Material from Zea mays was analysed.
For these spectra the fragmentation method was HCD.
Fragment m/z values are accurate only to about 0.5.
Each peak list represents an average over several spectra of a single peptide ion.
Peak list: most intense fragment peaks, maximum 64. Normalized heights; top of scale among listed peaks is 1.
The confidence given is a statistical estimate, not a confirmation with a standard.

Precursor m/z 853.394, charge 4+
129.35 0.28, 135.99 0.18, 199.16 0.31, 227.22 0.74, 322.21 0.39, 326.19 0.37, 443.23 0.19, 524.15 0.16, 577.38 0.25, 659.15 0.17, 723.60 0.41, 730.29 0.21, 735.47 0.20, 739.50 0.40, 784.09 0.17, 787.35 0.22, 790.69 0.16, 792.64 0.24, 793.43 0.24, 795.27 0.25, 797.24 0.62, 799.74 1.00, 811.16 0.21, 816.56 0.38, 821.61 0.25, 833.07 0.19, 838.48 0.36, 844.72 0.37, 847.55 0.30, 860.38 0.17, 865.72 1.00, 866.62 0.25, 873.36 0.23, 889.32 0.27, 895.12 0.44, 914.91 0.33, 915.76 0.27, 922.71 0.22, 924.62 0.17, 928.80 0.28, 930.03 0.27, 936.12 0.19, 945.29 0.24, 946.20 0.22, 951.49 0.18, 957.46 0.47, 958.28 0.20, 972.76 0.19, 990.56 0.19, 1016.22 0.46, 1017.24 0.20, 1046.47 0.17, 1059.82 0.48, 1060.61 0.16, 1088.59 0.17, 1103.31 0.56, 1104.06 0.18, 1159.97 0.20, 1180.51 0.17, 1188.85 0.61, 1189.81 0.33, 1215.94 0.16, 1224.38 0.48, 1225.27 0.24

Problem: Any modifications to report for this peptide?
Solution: Yes. Reportable: oxidation on M9.

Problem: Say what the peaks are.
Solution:
m/z 322.21: y2
m/z 847.55: y7
m/z 659.15: y11(2+)
m/z 723.60: y12(2+)
m/z 797.24: y13(2+)
m/z 914.91: y15(2+)
m/z 972.76: y16(2+)
m/z 1016.22: y17(2+)
m/z 1059.82: y18(2+)
m/z 1103.31: y19(2+)
m/z 1159.97: y20(2+)
m/z 1188.85: y21(2+)
m/z 1224.38: y22(2+)
m/z 816.56: y22(3+)
m/z 957.46: y26(3+)
m/z 443.23: b4
m/z 730.29: b7
m/z 199.16: b2-H2O
m/z 524.15: b5-H2O
m/z 865.72: y23(3+) or y14(2+)

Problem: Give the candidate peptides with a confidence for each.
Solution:
1) DTPEVSTSM[Oxidation]AGNSSSDVHFEANQRPSVLEFR | very strong, 99%

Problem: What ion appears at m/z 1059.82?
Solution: Peak at m/z 1059.82, assigned y18(2+): the last 18 residues (SSDVHFEANQRPSVLEFR), charge 2+.

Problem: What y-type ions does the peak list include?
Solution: y2, y7, y11, y12, y13, y15, y16, y17, y18, y19, y20, y21, y22 and y26.

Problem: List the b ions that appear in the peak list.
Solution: b4 and b7.